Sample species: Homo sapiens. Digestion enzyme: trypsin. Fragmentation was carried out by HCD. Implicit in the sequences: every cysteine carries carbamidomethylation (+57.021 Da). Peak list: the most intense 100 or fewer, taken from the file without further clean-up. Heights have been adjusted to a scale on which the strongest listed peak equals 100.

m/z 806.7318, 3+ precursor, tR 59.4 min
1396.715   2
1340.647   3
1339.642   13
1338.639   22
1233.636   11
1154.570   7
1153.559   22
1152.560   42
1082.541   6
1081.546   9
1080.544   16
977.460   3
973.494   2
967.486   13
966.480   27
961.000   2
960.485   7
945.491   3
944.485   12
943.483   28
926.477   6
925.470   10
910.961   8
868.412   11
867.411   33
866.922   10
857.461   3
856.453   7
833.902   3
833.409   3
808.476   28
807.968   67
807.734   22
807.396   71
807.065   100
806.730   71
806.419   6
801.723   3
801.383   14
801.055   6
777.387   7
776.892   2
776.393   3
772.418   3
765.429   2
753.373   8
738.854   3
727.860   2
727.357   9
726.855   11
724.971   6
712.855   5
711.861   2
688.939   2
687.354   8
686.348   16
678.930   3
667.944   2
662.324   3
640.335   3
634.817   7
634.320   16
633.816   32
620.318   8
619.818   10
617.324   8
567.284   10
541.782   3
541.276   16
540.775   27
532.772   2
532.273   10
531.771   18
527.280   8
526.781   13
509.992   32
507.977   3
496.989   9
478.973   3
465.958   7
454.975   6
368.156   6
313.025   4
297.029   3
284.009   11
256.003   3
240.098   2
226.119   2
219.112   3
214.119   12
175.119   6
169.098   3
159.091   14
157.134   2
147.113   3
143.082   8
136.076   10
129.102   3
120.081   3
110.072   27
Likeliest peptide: RATLEDVASHWWVNWGYATR
Confidence: 99%
Chemical formula: C111H156N32O30; Monoisotopic mass: 2417.1665 Da; Mass error: +2.9 ppm; Backbone bonds with an ion: 10 of 19; Protein: NUAK family SNF1-like kinase 2 (NUAK2, Q9H093); Species: Homo sapiens; Measured neutral mass: 2417.174 Da; Order not shown by the fragments: R1-D6, V7-A8, G16-T19
Fragment ions: 110.072 Imm-H, 136.076 Imm-Y, 159.091 Imm-W, 175.119 y1, 214.119 int VN, 531.771 b10-H2O(2+), 532.273 b10-H2O(2+)+i, 532.772 b10-H2O(2+)+2i, 540.775 b10(2+), 541.276 b10(2+)+i, 541.782 b10(2+)+2i, 567.284 y5, 633.816 b11(2+), 634.320 b11(2+)+i, 634.817 b11(2+)+2i, 686.348 b6, 687.354 b6+i, 726.855 b12(2+), 727.357 b12(2+)+i, 727.860 b12(2+)+2i, 753.373 y6, 776.393 b13(2+), 776.892 b13(2+)+i, 801.055 p-NH3(3+), 801.383 p-NH3(3+)+i, 801.723 p-NH3(3+)+2i, 806.730 p(3+), 807.065 p(3+)+i, 807.396 p(3+)+2i, 807.734 p(3+)+3i, 833.409 b14(2+), 856.453 b8, 857.461 b8+i, 866.922 y14(2+), 867.411 y7, 868.412 y7+i, 925.470 b9-H2O, 926.477 b9-H2O+i, 943.483 b9, 944.485 b9+i, 945.491 b9+2i, 966.480 y8, 967.486 y8+i, 1080.544 b10, 1081.546 b10+i, 1082.541 b10+2i, 1152.560 y9, 1153.559 y9+i, 1154.570 y9+2i, 1338.639 y10, 1339.642 y10+i, 1340.647 y10+2i